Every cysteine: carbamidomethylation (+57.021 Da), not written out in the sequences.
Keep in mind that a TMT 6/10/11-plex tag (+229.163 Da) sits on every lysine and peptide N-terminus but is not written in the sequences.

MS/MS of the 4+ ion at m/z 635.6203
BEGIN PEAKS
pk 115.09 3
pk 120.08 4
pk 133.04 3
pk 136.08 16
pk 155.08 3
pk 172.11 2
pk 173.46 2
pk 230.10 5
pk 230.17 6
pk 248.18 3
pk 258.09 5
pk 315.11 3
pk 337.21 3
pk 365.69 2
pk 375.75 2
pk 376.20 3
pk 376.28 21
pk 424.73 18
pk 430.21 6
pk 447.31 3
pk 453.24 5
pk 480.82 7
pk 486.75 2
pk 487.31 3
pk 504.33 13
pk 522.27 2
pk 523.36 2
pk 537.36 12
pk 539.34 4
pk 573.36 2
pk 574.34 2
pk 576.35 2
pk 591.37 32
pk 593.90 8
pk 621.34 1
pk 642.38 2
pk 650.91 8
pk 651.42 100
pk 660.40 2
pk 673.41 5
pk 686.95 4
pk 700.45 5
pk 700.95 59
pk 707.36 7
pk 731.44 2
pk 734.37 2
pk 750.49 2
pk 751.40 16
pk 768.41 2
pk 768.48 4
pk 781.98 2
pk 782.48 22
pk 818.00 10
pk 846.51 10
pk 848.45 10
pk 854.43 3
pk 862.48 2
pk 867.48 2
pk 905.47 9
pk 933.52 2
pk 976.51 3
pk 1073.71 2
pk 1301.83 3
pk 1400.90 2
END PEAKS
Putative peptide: KYPLLLDVYAGPCSQK (prob. 0.99)
Monoisotopic mass: 2538.4489 Da | From protein: Dipeptidyl peptidase 4 (DPP4, P27487) | Protein's organism: Homo sapiens | Order not shown by the fragments: K1-Y2, P3-L4
Labelled peaks:
BEGIN PEAKS
pk 115.09 3 (unassigned)
pk 120.08 4 (unassigned)
pk 133.04 3 (imm C(cam))
pk 136.08 16 (imm Y)
pk 155.08 3 (GP internal)
pk 172.11 2 (unassigned)
pk 173.46 2 (unassigned)
pk 230.10 5 (PC-CO internal)
pk 230.17 6 (intact tag)
pk 248.18 3 (unassigned)
pk 258.09 5 (PC internal)
pk 315.11 3 (GPC internal)
pk 337.21 3 (unassigned)
pk 365.69 2 (unassigned)
pk 375.75 2 (b2^2)
pk 376.20 3 (y4^2)
pk 376.28 21 (y1)
pk 424.73 18 (y5^2)
pk 430.21 6 (unassigned)
pk 447.31 3 (unassigned)
pk 453.24 5 (y6^2)
pk 480.82 7 (b4^2)
pk 486.75 2 (unassigned)
pk 487.31 3 (y2-NH3)
pk 504.33 13 (y2)
pk 522.27 2 (unassigned)
pk 523.36 2 (unassigned)
pk 537.36 12 (b5^2)
pk 539.34 4 (unassigned)
pk 573.36 2 (y3-H2O)
pk 574.34 2 (y3-NH3)
pk 576.35 2 (unassigned)
pk 591.37 32 (y3)
pk 593.90 8 (b6^2)
pk 621.34 1 (unassigned)
pk 642.38 2 (unassigned)
pk 650.91 8 (unassigned)
pk 651.42 100 (b7^2)
pk 660.40 2 (unassigned)
pk 673.41 5 (unassigned)
pk 686.95 4 (unassigned)
pk 700.45 5 (unassigned)
pk 700.95 59 (b8^2)
pk 707.36 7 (unassigned)
pk 731.44 2 (unassigned)
pk 734.37 2 (y4-NH3)
pk 750.49 2 (b2)
pk 751.40 16 (y4)
pk 768.41 2 (unassigned)
pk 768.48 4 (unassigned)
pk 781.98 2 (unassigned)
pk 782.48 22 (b9^2)
pk 818.00 10 (b10^2)
pk 846.51 10 (b11^2)
pk 848.45 10 (y5)
pk 854.43 3 (unassigned)
pk 862.48 2 (unassigned)
pk 867.48 2 (unassigned)
pk 905.47 9 (y6)
pk 933.52 2 (unassigned)
pk 976.51 3 (y7)
pk 1073.71 2 (b5)
pk 1301.83 3 (b7)
pk 1400.90 2 (b8)
END PEAKS

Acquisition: Sample origin: Homo sapiens. Conditions of this sample: material: sperm from semen; clinical group: normal. Protein digestion was performed with trypsin. Peptides were fragmented with HCD and the spectra were recorded on Orbitrap Fusion.